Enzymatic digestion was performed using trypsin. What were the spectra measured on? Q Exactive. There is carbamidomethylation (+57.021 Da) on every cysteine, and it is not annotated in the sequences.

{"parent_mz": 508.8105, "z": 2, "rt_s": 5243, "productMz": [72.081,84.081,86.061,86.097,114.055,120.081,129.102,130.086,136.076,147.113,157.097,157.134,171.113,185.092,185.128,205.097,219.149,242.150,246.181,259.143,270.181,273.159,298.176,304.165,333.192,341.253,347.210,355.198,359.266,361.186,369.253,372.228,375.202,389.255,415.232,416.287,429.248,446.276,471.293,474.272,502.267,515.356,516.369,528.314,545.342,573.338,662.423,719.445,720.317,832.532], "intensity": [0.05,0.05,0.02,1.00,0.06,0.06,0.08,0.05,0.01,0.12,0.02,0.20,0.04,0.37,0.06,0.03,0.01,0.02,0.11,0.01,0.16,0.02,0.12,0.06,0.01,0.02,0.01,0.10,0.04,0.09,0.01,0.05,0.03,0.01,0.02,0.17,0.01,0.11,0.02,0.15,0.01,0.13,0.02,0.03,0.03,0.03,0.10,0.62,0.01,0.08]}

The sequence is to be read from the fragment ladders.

For the precursor at m/z 508.8105 in charge state 2+, the neutral mass is 1015.606 Da.

y series read C-terminus first; origin at water plus a proton (19.018):
y1 147.113: +128.095 = K
y2 246.181: +99.068 = V
y3 359.266: +113.085 = L/I
y4 416.287: +57.021 = G
y5 515.356: +99.069 = V
y6 662.423: +147.067 = F
y7 719.445: +57.022 = G
y8 832.532: +113.087 = L/I
Taking the last y ion from MH+ leaves 184.08 = perhaps P + S (order unknown)

b series from the N-terminal end, starting value H+ (1.007):
b1 114.055: +113.048 = A with the terminal +42.01
b2 185.092: +71.037 = A
b3 298.176: +113.084 = L/I
b4 355.198: +57.022 = G
b5 502.267: +147.069 = F

With a calculated mass of 1015.607 Da, (ac)-AALGFVGLVK is the matched peptide. Telling L from I takes more than these masses.

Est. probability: 99%
Fragment assignments:
72.081: Imm-V
84.081: Imm-K-NH3
86.061: a1
86.097: Imm-L/I
114.055: b1
120.081: Imm-F
129.102: y1-H2O
130.086: y1-NH3
147.113: y1
157.097: a2
157.134: AL-CO internal
171.113: LG internal
185.092: b2
185.128: AL internal
205.097: GF internal
242.150: ALG internal
246.181: y2
270.181: a3
298.176: b3
304.165: GFV internal
341.253: y3-H2O
355.198: b4
359.266: y3
361.186: GFVG internal
369.253: VGLV internal
416.287: y4
474.272: a5
502.267: b5
515.356: y5
662.423: y6
719.445: y7
832.532: y8